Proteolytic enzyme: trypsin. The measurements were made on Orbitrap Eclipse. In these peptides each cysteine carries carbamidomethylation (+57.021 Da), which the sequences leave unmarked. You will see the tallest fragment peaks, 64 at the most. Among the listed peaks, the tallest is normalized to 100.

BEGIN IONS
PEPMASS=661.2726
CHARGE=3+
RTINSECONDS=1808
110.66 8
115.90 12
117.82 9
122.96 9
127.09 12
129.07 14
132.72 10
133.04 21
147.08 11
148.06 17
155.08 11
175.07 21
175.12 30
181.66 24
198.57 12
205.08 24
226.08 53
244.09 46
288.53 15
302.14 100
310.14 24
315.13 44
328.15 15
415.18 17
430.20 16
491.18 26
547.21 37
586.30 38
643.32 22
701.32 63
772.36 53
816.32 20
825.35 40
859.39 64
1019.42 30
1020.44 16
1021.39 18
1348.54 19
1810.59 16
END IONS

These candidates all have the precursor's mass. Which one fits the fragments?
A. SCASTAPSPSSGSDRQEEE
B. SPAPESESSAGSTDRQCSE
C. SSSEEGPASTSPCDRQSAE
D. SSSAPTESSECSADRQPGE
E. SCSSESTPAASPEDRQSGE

SSSAPTESSECSADRQPGE, labeled D. Matched b and y ions: 1 for A, 1 for B, 2 for C, 11 for D and 2 for E.

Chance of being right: 0.99
Assignments:
127.09	internal PG-CO
133.04	imm. C(cam)
147.08	a2
148.06	y1
155.08	internal PG
175.07	b2
205.08	y2
244.09	b3-H2O
302.14	y3
310.14	internal PTE-H2O
315.13	b4-H2O
328.15	internal PTE
415.18	internal PTES
430.20	b5
586.30	y5
701.32	y6
772.36	y7
816.32	b9-H2O
825.35	y15++
859.39	y8
1019.42	y9